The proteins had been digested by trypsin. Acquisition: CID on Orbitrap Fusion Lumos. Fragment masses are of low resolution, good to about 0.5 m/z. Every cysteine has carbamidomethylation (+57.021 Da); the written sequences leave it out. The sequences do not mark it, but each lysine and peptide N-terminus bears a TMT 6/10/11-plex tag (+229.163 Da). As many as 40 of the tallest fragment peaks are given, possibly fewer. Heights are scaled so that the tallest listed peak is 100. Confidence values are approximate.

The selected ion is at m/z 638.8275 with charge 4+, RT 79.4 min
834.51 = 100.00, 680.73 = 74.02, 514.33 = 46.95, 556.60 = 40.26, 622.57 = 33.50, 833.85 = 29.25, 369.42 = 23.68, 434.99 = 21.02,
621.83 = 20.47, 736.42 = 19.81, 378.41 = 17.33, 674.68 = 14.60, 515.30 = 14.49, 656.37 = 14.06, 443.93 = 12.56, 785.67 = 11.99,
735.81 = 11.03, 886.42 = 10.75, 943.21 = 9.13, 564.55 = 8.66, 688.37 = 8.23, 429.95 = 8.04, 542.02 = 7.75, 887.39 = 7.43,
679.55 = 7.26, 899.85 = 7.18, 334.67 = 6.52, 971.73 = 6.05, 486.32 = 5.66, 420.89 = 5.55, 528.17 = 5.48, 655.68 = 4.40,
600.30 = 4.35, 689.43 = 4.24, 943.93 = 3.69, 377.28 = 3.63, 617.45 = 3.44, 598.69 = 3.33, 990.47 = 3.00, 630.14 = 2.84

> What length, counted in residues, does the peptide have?
23 residues long.

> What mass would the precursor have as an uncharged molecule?
Applying (m/z − 1.00728) × 4 yields 2551.281 Da.

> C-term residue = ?
R, that is, arginine.

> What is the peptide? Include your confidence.
FHPGSMPVIDDRPADAGSGAGLR
Conf.: 0.99

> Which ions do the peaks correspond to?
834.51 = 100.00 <?>, 680.73 = 74.02 <y21(3+)>, 514.33 = 46.95 <b2>, 556.60 = 40.26 <y17(3+)>, 622.57 = 33.50 <?>, 833.85 = 29.25 <y17(2+)>, 369.42 = 23.68 <?>, 434.99 = 21.02 <?>,
621.83 = 20.47 <y13(2+)>, 736.42 = 19.81 <?>, 378.41 = 17.33 <b5(2+)>, 674.68 = 14.60 <?>, 515.30 = 14.49 <b2 isotope>, 656.37 = 14.06 <?>, 443.93 = 12.56 <b6(2+)>, 785.67 = 11.99 <y16(2+)>,
735.81 = 11.03 <y15(2+)>, 886.42 = 10.75 <b6>, 943.21 = 9.13 <y19(2+)>, 564.55 = 8.66 <y12(2+)>, 688.37 = 8.23 <y8>, 429.95 = 8.04 <?>, 542.02 = 7.75 <b8(2+)>, 887.39 = 7.43 <b6 isotope>,
679.55 = 7.26 <y14(2+)>, 899.85 = 7.18 <?>, 334.67 = 6.52 <b4(2+)>, 971.73 = 6.05 <?>, 486.32 = 5.66 <?>, 420.89 = 5.55 <?>, 528.17 = 5.48 <?>, 655.68 = 4.40 <?>,
600.30 = 4.35 <?>, 689.43 = 4.24 <y8 isotope>, 943.93 = 3.69 <?>, 377.28 = 3.63 <b1>, 617.45 = 3.44 <y7>, 598.69 = 3.33 <?>, 990.47 = 3.00 <?>, 630.14 = 2.84 <?>

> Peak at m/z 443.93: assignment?
The ion b6(2+) gives the peak at m/z 443.93; it corresponds to the first 6 residues (FHPGSM), charge 2+.